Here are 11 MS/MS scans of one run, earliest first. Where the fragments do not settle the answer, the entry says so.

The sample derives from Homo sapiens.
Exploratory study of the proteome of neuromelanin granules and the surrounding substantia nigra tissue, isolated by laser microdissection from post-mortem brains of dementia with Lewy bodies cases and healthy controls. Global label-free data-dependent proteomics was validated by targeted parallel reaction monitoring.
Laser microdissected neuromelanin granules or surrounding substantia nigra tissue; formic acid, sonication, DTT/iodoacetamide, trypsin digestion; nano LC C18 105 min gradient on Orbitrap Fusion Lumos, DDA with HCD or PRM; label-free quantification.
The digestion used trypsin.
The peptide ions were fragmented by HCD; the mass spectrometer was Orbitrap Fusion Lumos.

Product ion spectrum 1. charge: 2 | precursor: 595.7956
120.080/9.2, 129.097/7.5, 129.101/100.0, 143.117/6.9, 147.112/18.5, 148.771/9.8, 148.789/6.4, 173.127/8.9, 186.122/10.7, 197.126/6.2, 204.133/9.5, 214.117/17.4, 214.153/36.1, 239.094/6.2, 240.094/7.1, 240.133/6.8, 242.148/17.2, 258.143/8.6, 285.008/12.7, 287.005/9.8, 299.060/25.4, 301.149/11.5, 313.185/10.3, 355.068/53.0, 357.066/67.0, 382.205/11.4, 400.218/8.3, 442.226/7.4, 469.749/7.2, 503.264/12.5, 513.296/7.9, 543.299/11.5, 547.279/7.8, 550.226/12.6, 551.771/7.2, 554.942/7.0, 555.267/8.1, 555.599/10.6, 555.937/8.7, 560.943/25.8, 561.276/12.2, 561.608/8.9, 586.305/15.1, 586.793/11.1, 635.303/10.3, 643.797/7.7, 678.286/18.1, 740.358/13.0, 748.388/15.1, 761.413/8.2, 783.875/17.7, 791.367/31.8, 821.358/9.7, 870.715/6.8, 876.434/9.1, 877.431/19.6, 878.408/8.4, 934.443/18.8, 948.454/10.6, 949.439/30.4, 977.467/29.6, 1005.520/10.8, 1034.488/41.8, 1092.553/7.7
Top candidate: [+57.0215]-VGSVLQEGC[+57.0215]GK
Assignment confidence: strong, 85%
Could also be: -
What each peak is: 129.101 a1; 147.112 y1; 186.122 a2; 204.133 y2; 214.117 b2; 301.149 b3; 382.205 b4-H2O; 400.218 b4; 513.296 b5; 550.226 y5; 678.286 y6; 791.367 y7; 977.467 y9; 1034.488 y10

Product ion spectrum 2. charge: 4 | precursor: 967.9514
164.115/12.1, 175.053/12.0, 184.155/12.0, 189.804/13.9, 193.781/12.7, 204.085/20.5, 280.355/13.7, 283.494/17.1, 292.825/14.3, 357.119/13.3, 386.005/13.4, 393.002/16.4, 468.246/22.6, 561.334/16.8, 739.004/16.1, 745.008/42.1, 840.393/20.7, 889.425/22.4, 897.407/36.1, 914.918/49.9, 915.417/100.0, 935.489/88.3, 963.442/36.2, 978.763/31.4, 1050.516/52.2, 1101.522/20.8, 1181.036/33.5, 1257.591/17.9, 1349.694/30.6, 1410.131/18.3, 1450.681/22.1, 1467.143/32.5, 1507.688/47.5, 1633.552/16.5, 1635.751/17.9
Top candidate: none found

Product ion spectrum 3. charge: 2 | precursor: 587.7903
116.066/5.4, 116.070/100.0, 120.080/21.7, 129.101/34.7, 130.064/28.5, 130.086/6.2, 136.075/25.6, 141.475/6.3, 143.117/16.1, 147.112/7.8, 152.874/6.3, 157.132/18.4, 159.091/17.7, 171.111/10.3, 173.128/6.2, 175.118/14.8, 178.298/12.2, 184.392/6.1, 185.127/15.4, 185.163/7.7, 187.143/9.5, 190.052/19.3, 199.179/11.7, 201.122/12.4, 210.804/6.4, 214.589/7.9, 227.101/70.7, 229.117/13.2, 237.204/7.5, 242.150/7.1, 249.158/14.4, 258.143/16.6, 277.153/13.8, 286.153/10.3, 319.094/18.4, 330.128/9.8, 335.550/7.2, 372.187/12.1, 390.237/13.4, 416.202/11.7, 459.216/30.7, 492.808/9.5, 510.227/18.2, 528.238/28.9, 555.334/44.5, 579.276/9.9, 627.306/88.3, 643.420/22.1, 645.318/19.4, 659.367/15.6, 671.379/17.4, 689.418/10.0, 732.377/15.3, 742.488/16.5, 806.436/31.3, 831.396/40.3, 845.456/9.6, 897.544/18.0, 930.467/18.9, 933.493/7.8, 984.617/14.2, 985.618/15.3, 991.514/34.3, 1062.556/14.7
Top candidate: [+57.0215]-VTNSSVWVEP
Assignment confidence: moderate, 75%
Could also be: -
What each peak is: 116.070 y1; 129.101 a1; 159.091 immonium W; 201.122 internal-VE-CO; 227.101 y2-H2O; 229.117 internal-VE; 258.143 b2; 286.153 internal-VW; 372.187 b3; 459.216 b4; 528.238 b5-H2O; 579.276 prec-NH3 2+; 627.306 b6-H2O; 645.318 b6; 831.396 b7; 930.467 b8

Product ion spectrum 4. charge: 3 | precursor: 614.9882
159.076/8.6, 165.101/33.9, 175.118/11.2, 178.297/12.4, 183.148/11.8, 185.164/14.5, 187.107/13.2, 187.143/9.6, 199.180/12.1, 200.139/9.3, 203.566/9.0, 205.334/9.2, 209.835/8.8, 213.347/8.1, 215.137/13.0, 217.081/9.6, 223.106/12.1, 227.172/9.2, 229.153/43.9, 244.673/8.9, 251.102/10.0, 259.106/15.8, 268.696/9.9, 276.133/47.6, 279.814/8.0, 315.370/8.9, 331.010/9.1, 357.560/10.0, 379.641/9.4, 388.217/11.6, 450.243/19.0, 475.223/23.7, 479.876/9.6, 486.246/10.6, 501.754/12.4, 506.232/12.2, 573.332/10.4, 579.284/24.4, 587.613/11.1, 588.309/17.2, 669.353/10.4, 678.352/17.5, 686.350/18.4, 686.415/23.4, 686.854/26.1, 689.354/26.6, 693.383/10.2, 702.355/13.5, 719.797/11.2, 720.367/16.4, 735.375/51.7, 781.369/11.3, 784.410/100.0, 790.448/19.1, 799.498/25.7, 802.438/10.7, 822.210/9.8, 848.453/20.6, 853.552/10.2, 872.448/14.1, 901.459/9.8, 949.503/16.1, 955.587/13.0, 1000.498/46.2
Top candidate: FQPVH[+57.0215]DLTIGVEFGAR
Assignment confidence: weak, 55%
Could also be: FQPVHD[+57.0215]LTIGVEFGAR - very weak, 20%
Same sequence; the site is what is uncertain.
What each peak is under the best match: 175.118 y1; 259.106 b2-NH3; 276.133 b2; 450.243 y4; 506.232 internal-PVH[+57.0215]D; 579.284 y5; 678.352 y6; 686.350 y12 2+; 686.854 y12 2+ 13C; 720.367 internal-PVH[+57.0215]DLT; 735.375 y7; 784.410 y14 2+; 848.453 y8; 949.503 y9

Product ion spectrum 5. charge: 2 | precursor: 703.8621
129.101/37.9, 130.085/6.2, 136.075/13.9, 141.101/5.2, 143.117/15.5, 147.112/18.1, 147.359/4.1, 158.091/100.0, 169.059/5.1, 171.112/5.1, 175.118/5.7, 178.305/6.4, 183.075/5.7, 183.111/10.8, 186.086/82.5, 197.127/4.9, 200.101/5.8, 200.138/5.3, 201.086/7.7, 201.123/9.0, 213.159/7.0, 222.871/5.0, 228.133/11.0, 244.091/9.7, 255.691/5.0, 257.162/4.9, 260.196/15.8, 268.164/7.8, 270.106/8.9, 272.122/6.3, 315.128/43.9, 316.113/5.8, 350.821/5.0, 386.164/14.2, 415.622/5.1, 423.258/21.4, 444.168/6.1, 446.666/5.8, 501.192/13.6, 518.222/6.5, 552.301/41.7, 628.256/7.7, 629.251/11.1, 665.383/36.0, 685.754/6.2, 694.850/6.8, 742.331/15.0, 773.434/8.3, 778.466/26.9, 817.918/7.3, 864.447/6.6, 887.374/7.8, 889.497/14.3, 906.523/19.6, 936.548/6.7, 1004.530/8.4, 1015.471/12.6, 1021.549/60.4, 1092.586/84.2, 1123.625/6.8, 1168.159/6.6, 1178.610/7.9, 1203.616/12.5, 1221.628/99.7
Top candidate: [+57.0215]-GAEADQIIEYLK
Assignment confidence: moderate, 75%
Could also be: -
What each peak is: 129.101 y1-H2O; 130.085 y1-NH3; 136.075 immonium Y; 147.112 y1; 158.091 a2; 183.075 internal-AE-H2O; 186.086 b2; 201.086 internal-AE; 244.091 internal-DQ; 260.196 y2; 272.122 internal-AEA; 315.128 b3; 316.113 internal-EAD; 386.164 b4; 423.258 y3; 444.168 internal-EADQ; 501.192 b5; 552.301 y4; 629.251 b6; 665.383 y5; 694.850 prec-H2O 2+; 742.331 b7; 778.466 y6; 889.497 y7-NH3; 906.523 y7; 1004.530 y8-NH3; 1021.549 y8; 1092.586 y9; 1203.616 y10-H2O; 1221.628 y10

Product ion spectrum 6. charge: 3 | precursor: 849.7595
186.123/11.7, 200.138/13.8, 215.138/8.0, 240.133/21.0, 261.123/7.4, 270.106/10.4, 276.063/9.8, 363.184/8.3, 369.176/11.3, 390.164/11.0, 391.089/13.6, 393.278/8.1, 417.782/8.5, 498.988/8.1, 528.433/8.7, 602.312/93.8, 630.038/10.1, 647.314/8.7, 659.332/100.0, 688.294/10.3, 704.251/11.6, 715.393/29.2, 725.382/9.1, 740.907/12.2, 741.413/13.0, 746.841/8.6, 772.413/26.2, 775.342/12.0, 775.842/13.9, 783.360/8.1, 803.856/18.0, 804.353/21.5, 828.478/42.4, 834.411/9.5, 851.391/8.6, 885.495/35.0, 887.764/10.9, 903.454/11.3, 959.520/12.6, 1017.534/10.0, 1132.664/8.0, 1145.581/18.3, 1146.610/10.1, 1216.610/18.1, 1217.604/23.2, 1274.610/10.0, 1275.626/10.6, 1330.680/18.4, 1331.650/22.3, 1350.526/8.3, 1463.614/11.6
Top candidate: AKPYEGSILE[+57.0215]ADC[+57.0215]DILIPAASEK
Assignment confidence: very weak, 10%
Could also be: [+57.0215]-AKPYEGSILEADC[+57.0215]DILIPAASEK - very weak, 10%; AKPYE[+57.0215]GSILEADC[+57.0215]DILIPAASEK - very weak, 10%
Same sequence; the site is what is uncertain.
What each peak is under the best match: 200.138 b2; 240.133 internal-PAA; 363.184 y3; 390.164 internal-PYE; 391.089 internal-DC[+57.0215]D; 602.312 y6; 715.393 y7; 803.856 b14 2+; 804.353 b14 2+ 13C; 828.478 y8; 851.391 b15-H2O 2+; 959.520 b9; 1145.581 b10; 1216.610 b11; 1217.604 b11 13C; 1331.650 b12

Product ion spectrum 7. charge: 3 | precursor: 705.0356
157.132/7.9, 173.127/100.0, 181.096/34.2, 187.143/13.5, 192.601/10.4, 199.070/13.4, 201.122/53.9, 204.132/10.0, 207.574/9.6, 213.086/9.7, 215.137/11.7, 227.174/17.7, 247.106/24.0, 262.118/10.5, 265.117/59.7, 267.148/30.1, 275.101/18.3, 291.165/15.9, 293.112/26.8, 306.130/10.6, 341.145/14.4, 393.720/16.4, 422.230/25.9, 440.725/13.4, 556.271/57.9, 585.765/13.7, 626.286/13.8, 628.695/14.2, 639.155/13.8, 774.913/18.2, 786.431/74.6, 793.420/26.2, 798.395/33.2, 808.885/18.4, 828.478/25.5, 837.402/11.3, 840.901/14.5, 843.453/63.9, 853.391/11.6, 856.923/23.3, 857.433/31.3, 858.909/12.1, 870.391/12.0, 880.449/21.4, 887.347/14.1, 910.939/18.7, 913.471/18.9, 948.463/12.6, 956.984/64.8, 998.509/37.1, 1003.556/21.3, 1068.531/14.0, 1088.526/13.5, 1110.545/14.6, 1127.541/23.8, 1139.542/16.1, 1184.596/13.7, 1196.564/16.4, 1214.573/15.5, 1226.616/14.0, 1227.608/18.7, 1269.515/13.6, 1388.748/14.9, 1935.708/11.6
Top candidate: SLSLGGH[+57.0215]VGFDSLPDQLVSK
Assignment confidence: very weak, 20%
Could also be: SLSLGGHVGFDSLPDQLVSK[+57.0215] - very weak, 10%; SLSLGGHVGFD[+57.0215]SLPDQLVSK - very weak, 5%
Same sequence; the site is what is uncertain.
What each peak is under the best match: 173.127 a2; 201.122 b2; 215.137 y4-NH3 2+; 341.145 internal-PDQ; 393.720 y7 2+; 786.431 y7; 856.923 y16 2+; 913.471 y17 2+; 956.984 y18 2+; 1127.541 b11; 1196.564 b12-H2O; 1214.573 b12

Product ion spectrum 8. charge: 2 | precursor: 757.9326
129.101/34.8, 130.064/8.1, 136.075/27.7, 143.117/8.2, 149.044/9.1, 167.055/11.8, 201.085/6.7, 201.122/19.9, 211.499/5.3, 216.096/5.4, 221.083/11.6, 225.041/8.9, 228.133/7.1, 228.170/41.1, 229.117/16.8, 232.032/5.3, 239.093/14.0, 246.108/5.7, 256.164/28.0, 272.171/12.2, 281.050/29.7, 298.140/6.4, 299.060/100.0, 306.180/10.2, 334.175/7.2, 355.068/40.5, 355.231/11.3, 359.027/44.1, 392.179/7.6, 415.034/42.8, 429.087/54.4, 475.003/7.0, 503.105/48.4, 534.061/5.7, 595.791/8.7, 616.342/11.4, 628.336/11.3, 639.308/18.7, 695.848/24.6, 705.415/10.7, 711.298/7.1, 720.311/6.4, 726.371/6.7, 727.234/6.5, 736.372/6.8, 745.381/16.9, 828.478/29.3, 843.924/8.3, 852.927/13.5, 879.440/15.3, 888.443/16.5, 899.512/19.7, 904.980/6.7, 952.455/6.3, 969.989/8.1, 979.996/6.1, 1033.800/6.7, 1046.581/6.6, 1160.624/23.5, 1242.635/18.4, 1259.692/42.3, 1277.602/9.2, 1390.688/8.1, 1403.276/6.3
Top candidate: [+57.0215]-VVVNFAPTIQEIK
Assignment confidence: very weak, 30%
Could also be: -
What each peak is: 129.101 a1; 228.170 a2; 256.164 b2; 355.231 b3; 616.342 b5; 828.478 y7; 899.512 y8; 1046.581 y9; 1160.624 y10; 1259.692 y11

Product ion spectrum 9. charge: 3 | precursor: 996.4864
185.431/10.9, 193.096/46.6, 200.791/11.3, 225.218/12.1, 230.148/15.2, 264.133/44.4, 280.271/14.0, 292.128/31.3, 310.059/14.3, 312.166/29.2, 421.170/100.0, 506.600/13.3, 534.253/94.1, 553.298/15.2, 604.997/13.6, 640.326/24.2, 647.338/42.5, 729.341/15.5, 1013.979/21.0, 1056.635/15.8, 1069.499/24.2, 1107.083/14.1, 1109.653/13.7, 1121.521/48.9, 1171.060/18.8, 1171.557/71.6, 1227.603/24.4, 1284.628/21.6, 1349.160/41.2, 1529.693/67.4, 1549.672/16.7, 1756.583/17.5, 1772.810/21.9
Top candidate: [+57.0215]-YAELLVSQGVVNQPEYEEEISKYDK
Assignment confidence: weak, 40%
Could also be: -
What each peak is: 193.096 a1; 264.133 a2; 292.128 b2; 421.170 b3; 534.253 b4; 553.298 y4; 640.326 y5; 647.338 b5; 1013.979 y17 2+; 1069.499 y18-NH3 2+; 1121.521 y19 2+; 1171.060 y20 2+; 1227.603 y21 2+; 1529.693 y12

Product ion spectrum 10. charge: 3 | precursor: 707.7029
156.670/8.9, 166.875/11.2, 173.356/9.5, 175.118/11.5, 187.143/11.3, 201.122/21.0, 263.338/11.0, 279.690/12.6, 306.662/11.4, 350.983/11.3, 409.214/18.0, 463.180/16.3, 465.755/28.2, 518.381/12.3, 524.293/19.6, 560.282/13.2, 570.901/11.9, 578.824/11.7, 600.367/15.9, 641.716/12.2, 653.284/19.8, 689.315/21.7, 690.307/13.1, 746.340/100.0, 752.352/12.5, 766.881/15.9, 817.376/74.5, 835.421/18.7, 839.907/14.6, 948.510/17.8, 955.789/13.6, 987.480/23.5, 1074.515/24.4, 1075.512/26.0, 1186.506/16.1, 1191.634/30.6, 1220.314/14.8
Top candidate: [+57.0215]-GPPPSGIATLVSGIAGEEQQR
Assignment confidence: weak, 60%
Could also be: -
What each peak is: 175.118 y1; 560.282 y4; 689.315 y5; 746.340 y6; 817.376 y7; 835.421 b9; 948.510 b10; 987.480 y9; 1074.515 y10; 1075.512 y10 13C; 1191.634 b13

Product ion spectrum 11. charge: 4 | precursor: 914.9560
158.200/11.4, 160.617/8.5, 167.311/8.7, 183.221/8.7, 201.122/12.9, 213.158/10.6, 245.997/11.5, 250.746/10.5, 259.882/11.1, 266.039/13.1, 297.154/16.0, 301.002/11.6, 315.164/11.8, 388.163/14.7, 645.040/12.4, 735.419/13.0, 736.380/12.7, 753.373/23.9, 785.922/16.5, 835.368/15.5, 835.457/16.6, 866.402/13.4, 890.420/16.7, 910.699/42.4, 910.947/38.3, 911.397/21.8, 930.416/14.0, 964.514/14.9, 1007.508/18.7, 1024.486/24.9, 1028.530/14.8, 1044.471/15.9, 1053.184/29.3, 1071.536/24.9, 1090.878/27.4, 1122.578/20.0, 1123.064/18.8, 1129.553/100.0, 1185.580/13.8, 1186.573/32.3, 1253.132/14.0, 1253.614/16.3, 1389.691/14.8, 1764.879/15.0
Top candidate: [+57.0215]-AC[+57.0215]VIHGTDLKDFTSEQIDEILQNHTEIVFAR
Assignment confidence: very weak, 30%
Could also be: -
What each peak is: 388.163 b3; 835.457 y7; 866.402 b15 2+; 910.699 prec-NH3 4+; 910.947 prec-NH3 4+ 13C; 911.397 b8; 930.416 b16 2+; 1024.486 b9; 1044.471 b18 2+; 1071.536 y18 2+; 1186.573 y20-H2O 2+; 1253.132 y21 2+; 1764.879 y30 2+